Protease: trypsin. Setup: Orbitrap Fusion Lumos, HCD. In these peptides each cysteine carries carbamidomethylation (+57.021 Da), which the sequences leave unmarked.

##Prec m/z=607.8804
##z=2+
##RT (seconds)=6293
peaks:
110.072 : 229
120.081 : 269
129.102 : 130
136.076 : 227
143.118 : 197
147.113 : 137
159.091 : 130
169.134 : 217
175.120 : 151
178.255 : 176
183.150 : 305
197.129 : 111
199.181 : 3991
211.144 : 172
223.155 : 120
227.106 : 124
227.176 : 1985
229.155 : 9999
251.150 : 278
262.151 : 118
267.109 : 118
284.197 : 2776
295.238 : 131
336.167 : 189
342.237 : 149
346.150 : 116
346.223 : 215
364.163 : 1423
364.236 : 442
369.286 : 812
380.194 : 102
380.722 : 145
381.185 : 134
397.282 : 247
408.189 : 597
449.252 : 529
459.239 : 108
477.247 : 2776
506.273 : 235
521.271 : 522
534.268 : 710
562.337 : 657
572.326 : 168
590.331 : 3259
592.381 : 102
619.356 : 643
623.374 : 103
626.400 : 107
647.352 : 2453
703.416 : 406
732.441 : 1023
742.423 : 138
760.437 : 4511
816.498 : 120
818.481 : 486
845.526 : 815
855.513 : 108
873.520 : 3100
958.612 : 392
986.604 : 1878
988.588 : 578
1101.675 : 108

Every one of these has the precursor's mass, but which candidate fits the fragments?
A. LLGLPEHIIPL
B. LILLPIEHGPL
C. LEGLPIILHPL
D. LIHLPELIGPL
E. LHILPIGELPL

A, which is LLGLPEHIIPL. The counts of b and y ions that match are 14 for A, 5 for B, 5 for C, 8 for D and 7 for E.

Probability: 99%
Interpreted peaks: [(229.155, "y2+"), (342.237, "y3+"), (592.381, "y5+"), (818.481, "y7+"), (988.588, "y9+"), (1101.675, "y10+"), (227.176, "b2+"), (284.197, "b3+"), (397.282, "b4+"), (623.374, "b6+"), (760.437, "b7+"), (380.722, "b7++"), (873.520, "b8+"), (986.604, "b9+"), (211.144, "y2-H2O+"), (703.416, "y6-H2O+"), (742.423, "b7-H2O+"), (855.513, "b8-H2O+"), (199.181, "a2+"), (369.286, "a4+"), (732.441, "a7+"), (845.526, "a8+"), (958.612, "a9+"), (223.155, "internal HI-CO"), (251.150, "internal HI"), (267.109, "internal EH"), (346.150, "internal PEH-H2O"), (364.163, "internal PEH"), (364.236, "internal HII"), (380.194, "internal EHI"), (477.247, "internal LPEH"), (590.331, "internal PEHII"), (110.072, "immonium H")]